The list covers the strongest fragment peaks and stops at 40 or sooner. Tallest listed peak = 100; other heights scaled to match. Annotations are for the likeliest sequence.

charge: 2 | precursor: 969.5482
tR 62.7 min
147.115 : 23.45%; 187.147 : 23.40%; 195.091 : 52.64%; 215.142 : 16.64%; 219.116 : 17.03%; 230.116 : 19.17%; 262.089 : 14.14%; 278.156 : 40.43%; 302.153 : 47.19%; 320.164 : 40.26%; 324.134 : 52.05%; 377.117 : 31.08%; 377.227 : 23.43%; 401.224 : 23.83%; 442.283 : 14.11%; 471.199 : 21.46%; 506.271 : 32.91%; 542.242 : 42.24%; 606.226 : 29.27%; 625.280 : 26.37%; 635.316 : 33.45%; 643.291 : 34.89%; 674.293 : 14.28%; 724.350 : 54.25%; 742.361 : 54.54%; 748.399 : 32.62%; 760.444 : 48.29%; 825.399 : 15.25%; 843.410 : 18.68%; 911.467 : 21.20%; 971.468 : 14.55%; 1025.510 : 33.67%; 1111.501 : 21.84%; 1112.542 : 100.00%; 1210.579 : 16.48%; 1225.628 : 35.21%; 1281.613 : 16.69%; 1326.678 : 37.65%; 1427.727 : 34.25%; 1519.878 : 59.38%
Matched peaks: b2 (219.116), b3-H2O (302.153), b3 (320.164), b4-H2O (401.224), y4 (442.283), y15²⁺ (760.444), y15 (1519.878)
Best hit: AFTVPNQGDGVIALLGPIR
Est. probability: 60%

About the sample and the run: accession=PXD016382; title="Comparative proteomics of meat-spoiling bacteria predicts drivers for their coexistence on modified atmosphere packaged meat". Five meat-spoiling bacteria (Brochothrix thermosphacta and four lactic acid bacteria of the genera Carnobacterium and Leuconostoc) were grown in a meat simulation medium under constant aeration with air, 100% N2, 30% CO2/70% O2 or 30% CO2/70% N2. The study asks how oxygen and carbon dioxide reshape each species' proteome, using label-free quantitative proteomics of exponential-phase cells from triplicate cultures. Conditions of this sample: material: bacterial cells; medium: meat simulation medium; time: exponential growth phase. Digested with trypsin. Acquisition: HCD on Q Exactive HF-X.